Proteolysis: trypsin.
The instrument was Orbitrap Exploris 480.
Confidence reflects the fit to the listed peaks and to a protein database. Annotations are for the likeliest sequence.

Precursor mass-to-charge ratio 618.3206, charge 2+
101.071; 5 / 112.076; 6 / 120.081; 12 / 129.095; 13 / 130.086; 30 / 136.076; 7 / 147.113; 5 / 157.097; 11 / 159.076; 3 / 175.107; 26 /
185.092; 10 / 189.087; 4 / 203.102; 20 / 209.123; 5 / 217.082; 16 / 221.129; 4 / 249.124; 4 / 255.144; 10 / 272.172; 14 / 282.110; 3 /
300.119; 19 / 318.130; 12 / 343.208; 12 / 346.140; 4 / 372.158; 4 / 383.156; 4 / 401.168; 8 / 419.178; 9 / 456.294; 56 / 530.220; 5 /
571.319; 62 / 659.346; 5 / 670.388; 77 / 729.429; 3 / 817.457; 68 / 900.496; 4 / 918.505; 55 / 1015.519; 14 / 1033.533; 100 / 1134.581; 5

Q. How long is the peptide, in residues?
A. Residues: 11.

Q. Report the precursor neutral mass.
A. With 1.00728 as the proton mass, (m/z − 1.00728) × 2 = 1234.627 Da.

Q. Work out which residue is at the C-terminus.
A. The residue is arginine (R).

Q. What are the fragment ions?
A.
- imm. F, 120.081
- a2, 175.107
- b2-H2O, 185.092
- int. TD-CO, 189.087
- b2, 203.102
- int. TD, 217.082
- int. TF-CO, 221.129
- int. TF, 249.124
- y2-NH3, 255.144
- y2, 272.172
- b3-H2O, 300.119
- b3, 318.130
- y3, 343.208
- b4-H2O, 401.168
- b4, 419.178
- y4, 456.294
- y5, 571.319
- y6, 670.388
- y7, 817.457
- y8-H2O, 900.496
- y8, 918.505
- y9-H2O, 1015.519
- y9, 1033.533
- y10, 1134.581

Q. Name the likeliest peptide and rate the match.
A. TTDTFVDLAPR
Confidence: 99%

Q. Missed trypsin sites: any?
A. No missed cleavages.

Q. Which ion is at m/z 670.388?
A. m/z 670.388: y6, the last 6 residues (VDLAPR), charge 1+.

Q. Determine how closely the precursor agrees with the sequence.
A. The mass error is +5.9 ppm, as the calculated m/z is 618.3170.